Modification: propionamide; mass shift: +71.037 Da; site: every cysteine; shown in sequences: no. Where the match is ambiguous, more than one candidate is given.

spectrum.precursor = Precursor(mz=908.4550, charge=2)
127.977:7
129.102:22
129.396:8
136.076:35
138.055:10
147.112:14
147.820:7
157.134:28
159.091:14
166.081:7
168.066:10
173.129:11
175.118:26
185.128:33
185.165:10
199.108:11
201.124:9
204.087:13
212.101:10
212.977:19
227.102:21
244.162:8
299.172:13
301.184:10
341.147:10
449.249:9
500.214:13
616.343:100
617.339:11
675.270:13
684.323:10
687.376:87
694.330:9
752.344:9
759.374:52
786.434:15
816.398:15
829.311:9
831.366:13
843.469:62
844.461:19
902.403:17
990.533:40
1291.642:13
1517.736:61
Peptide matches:
- AINPEN[Ammonia-loss]GFFGVAPGTSVR (prob. 0.70)
- none of these (prob. 0.30)
Measured neutral mass: 1814.895 Da
Peak identities:
175.118  y1
616.343  y6
687.376  y7
843.469  y9
990.533  y10
1291.642  y13
1517.736  y15
759.374  y15^2
816.398  y16^2
185.128  b2
299.172  b3
157.134  a2
199.108  int. PE-28
212.101  int. NP
227.102  int. PE
341.147  int. NPE

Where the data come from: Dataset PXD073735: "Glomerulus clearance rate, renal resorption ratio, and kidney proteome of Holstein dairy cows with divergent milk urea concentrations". This one is from Bos taurus. Sample details: strain: German Holstein; material: kidney cortex and medulla; medium: total mixed ration, 15% crude protein. Proteolytic enzyme: trypsin. Mass spectrometer: Q Exactive HF.